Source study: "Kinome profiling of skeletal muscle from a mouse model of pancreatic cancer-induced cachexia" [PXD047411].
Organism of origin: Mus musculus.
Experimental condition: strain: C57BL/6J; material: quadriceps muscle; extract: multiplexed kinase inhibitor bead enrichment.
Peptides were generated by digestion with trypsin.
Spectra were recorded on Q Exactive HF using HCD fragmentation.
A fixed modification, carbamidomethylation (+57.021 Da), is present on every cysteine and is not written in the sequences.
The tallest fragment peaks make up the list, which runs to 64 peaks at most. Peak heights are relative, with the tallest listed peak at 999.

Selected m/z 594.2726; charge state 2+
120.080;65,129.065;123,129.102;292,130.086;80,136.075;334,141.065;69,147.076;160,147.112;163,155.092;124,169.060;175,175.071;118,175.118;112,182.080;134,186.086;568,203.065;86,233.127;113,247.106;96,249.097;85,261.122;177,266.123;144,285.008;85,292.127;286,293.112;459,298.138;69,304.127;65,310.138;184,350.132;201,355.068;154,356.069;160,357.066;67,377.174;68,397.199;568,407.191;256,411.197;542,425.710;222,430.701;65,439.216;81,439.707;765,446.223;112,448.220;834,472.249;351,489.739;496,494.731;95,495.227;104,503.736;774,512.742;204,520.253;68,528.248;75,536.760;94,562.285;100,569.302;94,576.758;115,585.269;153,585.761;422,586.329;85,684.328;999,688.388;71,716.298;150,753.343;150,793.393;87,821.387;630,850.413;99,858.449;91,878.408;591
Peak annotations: 182.080 [y1 +Y], 310.138 [y2 +Q], 716.298 [y6], 536.760 [y9²⁺ +SLR], 203.065 [b2 +DS], 472.249 [b4 +LR], 569.302 [b5 +P], 684.328 [b6 +D], 821.387 [b7 +H], 411.197 [b7²⁺], 878.408 [b8 +G], 439.707 [b8²⁺], 503.736 [b9²⁺ +Q], 292.127 [y2-H2O], 293.112 [y2-NH3], 350.132 [y3-NH3], 528.248 [y9-NH3²⁺], 298.138 [b3-H2O], 430.701 [b8-H2O²⁺], 494.731 [b9-H2O²⁺], 495.227 [b9-NH3²⁺], 175.071 [a2], 793.393 [a7], 850.413 [a8], 585.269 [precursor-H2O²⁺], 585.761 [precursor-NH3²⁺], 186.086 [internal GQ], 136.075 [imm(Y)]
Peptide: DSLRPDHGQY (0.99)
Modifications: none
Formula: C50H74N16O18
Calculated mass: 1186.5367 Da
Intensity explained: 59%
Source protein: Titin (Ttn, A2ASS6)
Observed mass: 1186.531 Da